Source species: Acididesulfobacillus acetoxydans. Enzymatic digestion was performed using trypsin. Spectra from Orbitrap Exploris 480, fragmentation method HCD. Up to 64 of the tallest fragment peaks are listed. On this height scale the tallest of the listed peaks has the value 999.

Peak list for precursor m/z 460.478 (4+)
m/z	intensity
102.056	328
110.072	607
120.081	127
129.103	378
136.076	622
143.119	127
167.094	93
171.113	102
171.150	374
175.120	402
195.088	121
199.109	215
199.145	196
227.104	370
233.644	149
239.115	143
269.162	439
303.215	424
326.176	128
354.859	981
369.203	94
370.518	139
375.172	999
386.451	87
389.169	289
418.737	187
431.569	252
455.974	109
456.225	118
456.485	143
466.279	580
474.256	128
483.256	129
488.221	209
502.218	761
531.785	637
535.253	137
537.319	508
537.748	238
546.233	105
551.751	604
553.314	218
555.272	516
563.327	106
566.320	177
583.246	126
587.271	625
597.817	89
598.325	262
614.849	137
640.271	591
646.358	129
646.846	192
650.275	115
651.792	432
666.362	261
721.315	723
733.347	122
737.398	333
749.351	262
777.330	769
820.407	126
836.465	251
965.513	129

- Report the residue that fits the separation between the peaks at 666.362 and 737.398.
  For a gap of 71.036, the match is alanine (A), with residue mass 71.037.

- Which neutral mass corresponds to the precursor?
  Multiplying (m/z − 1.00728) by 4 gives a neutral mass of 1837.883 Da.

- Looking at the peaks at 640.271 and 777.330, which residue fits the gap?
  Observed 137.059, residue mass 137.059, matched to histidine (H).

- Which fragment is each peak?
  y1 +R = 175.12 | y2 +K = 303.22 | y3 +Y = 466.28 | y3^2 = 233.64 | y4 +A = 537.32 | y4^2 = 269.16 | y5 +E = 666.36 | y6 +A = 737.40 | y6^2 = 369.20 | y7 +V = 836.47 | y7^2 = 418.74 | y8 +E = 965.51 | y8^2 = 483.26 | y9^2 +P = 531.79 | y9^3 = 354.86 | b5 = 583.25 | b6 +G = 640.27 | b7 +H = 777.33 | b7^2 = 389.17 | b9^2 +PE = 502.22 | b10^2 +V = 551.75 | b11^2 +A = 587.27 | b12^2 +E = 651.79 | y8-H2O^2 = 474.26 | precursor-H2O^4 = 455.97 | precursor-NH3^4 = 456.23 | internal VA-CO = 143.12 | internal GH-CO = 167.09 | internal VA = 171.11 | internal GH = 195.09 | internal PE-CO = 199.11 | internal PE = 227.10 | imm. E = 102.06 | imm. H = 110.07 | imm. Y = 136.08

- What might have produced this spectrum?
  [Gln->pyro-Glu]-QADREGHPEVAEAYKR
P(correct): 99%

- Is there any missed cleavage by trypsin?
  2 skipped, after R4 and K15.

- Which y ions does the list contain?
  y1, y2, y3, y4, y5, y6, y7, y8 and y9.

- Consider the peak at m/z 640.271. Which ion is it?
  The peak at m/z 640.271 is assigned to b6, which represents the first 6 residues (QADREG), charge 1+.

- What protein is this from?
  Ferritin- like diiron domain protein (DEACI_0288, A0A8S0WDX7), residues 82 to 97.